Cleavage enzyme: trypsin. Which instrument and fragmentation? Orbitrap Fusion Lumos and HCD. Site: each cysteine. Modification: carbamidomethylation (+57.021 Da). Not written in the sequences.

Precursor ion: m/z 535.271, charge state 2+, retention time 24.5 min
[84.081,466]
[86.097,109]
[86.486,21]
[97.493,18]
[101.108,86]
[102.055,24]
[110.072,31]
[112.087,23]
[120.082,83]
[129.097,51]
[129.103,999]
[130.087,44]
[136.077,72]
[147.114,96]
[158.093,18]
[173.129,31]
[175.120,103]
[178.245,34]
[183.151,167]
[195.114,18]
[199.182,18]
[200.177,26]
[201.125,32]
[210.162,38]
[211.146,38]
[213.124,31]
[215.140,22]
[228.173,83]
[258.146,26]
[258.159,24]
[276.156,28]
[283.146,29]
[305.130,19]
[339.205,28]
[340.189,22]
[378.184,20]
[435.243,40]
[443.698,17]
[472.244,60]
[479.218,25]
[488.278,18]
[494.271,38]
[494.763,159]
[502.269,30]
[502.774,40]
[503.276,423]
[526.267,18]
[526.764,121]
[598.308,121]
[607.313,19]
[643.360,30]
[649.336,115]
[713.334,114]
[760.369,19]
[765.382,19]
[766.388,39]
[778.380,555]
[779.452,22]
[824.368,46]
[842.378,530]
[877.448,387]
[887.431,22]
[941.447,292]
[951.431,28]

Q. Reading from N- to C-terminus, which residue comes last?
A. Arginine, symbol R.

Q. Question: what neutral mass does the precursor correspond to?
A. Neutral mass: 1068.527 Da; formula: (m/z − 1.00728) × 2.

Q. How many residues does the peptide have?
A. Residue count: 8.

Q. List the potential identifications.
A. KVEDYLM[Oxidation]R
Confidence: 0.99
Lower-ranked matches: none found

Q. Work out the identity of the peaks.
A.
ion	m/z
y1+	175.120
y3+	435.243
y4+	598.308
y5+	713.334
y6+	842.378
y7+	941.447
b2+	228.173
b4+	472.244
y1-NH3+	158.093
y2-CH4SO+	258.159
y2-NH3+	305.130
y5-CH4SO+	649.336
y6-CH4SO+	778.380
y6-H2O+	824.368
y7-CH4SO+	877.448
b2-H2O+	210.162
b2-NH3+	211.146
b3-H2O+	339.205
b3-NH3+	340.189
a1+	101.108
a2+	200.177
precursor-CH4SO++	503.276
precursor-H2O++	526.267
precursor-NH3++	526.764
Imm-K-NH3	84.081
Imm-L/I	86.097
Imm-E	102.055
Imm-R-NH3	112.087
Imm-Y	136.077